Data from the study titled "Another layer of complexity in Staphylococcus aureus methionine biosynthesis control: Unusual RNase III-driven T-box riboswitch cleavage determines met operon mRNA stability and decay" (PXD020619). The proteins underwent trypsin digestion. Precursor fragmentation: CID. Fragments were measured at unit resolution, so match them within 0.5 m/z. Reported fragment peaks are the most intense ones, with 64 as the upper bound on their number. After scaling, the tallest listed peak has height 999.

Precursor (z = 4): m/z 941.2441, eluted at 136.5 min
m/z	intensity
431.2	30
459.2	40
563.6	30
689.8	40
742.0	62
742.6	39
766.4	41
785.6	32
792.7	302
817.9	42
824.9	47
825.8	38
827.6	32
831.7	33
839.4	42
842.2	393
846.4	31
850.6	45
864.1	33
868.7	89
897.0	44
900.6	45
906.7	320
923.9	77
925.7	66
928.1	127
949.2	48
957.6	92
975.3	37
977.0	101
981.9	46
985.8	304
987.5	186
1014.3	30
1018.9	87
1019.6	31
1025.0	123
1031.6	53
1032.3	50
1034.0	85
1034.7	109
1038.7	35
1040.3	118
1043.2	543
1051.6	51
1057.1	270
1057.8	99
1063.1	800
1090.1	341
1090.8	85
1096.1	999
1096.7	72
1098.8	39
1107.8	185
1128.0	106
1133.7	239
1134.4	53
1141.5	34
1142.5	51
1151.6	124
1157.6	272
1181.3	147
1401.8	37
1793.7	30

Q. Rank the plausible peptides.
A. EYAIVNLDQLNKFEDGTEVTPALLVESGVVKNEK, 99%

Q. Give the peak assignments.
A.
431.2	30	?
459.2	40	b4-H2O
563.6	30	?
689.8	40	?
742.0	62	y14++
742.6	39	?
766.4	41	?
785.6	32	b7-H2O
792.7	302	y15++
817.9	42	?
824.9	47	?
825.8	38	?
827.6	32	?
831.7	33	?
839.4	42	b14++
842.2	393	y16++
846.4	31	?
850.6	45	?
864.1	33	?
868.7	89	y24+++
897.0	44	b15++
900.6	45	?
906.7	320	y17++
923.9	77	?
925.7	66	b16++
928.1	127	?
949.2	48	?
957.6	92	?
975.3	37	?
977.0	101	y19-H2O++ or y19-NH3++
981.9	46	?
985.8	304	y19++
987.5	186	y27+++
1014.3	30	?
1018.9	87	?
1019.6	31	?
1025.0	123	y28+++
1031.6	53	b18-H2O++
1032.3	50	?
1034.0	85	y20-H2O++
1034.7	109	?
1038.7	35	?
1040.3	118	b18++
1043.2	543	y20++
1051.6	51	?
1057.1	270	y29-H2O+++
1057.8	99	?
1063.1	800	y29+++
1090.1	341	b19++
1090.8	85	?
1096.1	999	y30+++
1096.7	72	?
1098.8	39	?
1107.8	185	y21++
1128.0	106	y31-H2O+++ or y31-NH3+++
1133.7	239	y31+++
1134.4	53	?
1141.5	34	?
1142.5	51	b10-NH3
1151.6	124	y32-H2O+++ or y32-NH3+++
1157.6	272	y32+++
1181.3	147	y22++
1401.8	37	b12
1793.7	30	?

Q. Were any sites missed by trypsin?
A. The number of missed sites is 2: after K12 and K31.